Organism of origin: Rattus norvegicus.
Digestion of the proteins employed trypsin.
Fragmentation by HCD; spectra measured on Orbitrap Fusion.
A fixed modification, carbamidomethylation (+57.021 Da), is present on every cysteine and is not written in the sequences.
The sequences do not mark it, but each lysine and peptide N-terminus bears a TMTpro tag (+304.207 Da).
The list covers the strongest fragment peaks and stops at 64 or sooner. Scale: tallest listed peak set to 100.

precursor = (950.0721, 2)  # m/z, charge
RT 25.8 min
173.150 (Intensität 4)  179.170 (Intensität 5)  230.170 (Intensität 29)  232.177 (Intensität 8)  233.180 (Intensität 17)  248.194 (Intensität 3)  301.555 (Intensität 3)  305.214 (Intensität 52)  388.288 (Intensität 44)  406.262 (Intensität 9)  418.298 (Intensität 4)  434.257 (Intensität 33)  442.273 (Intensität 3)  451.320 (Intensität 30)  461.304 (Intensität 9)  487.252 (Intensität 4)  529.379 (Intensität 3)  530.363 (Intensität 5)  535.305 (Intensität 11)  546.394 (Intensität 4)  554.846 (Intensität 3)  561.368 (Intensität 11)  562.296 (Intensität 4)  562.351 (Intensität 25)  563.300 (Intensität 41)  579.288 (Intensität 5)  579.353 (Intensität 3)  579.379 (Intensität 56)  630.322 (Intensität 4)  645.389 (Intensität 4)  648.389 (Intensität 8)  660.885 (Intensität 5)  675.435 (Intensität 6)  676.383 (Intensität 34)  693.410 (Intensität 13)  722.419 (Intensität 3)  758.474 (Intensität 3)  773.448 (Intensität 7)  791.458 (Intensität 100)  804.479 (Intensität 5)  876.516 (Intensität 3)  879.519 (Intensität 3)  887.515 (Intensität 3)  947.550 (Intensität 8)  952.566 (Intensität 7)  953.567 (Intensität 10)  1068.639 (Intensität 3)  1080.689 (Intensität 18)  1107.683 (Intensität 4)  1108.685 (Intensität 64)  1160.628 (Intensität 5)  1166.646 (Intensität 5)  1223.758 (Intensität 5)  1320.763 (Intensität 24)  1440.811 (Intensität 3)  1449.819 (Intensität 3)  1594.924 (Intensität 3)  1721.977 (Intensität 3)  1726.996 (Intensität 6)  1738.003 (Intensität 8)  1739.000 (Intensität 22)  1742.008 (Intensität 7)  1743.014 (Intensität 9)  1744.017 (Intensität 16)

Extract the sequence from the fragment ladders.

The precursor appears at m/z 950.0721 with charge 2+; its neutral mass is 1898.130 Da.

With water plus a proton (19.018) as the starting point, the y ladder from the C-terminus reads:
y1 451.320: +432.302 = K(+304.21)
y2 579.379: +128.059 = Q
y4 791.458: +212.079 = a gap (could be D + P, in either order)
y5 1223.758: +432.300 = K(+304.21)
Mass difference, last y ion to MH+: 675.38 = a gap of unknown composition

Reading from the N-terminal end, the b series starts at a proton (1.007):
b1 434.257: +433.250 = E with the terminal +304.21
b2 563.300: +129.043 = E
b3 676.383: +113.083 = L/I
b4 1108.685: +432.302 = K(+304.21)
b6 1320.763: +212.078 = a gap (could be D + P, in either order)
Final b -> MH+ less water: 560.36 = a gap (could be K(+304.21) + Q, in either order)

Sequence with mass gaps: EELK(212.078 Da)QK. Each L may be isoleucine.

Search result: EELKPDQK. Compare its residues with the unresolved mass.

The gap of 212.078 is PD, calculated 212.080.
Peptide mass: 1898.129 Da (calculated).

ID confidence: highly likely, 95%
Peak identities: 451.320 (y(1)) | 579.379 (y(2)) | 791.458 (y(4)) | 1223.758 (y(5)) | 434.257 (b(1)) | 563.300 (b(2)) | 676.383 (b(3)) | 1108.685 (b(4)) | 554.846 (b(4)²⁺) | 1320.763 (b(6)) | 660.885 (b(6)²⁺) | 561.368 (y(2)-H2O) | 562.351 (y(2)-NH3) | 773.448 (y(4)-H2O) | 406.262 (a(1)) | 535.305 (a(2)) | 648.389 (a(3)) | 1080.689 (a(4)) | 530.363 (internal KP) | 546.394 (internal LK) | 645.389 (internal KPD) | 675.435 (internal ELK) | 758.474 (internal LKPD) | 305.214 (whole tag)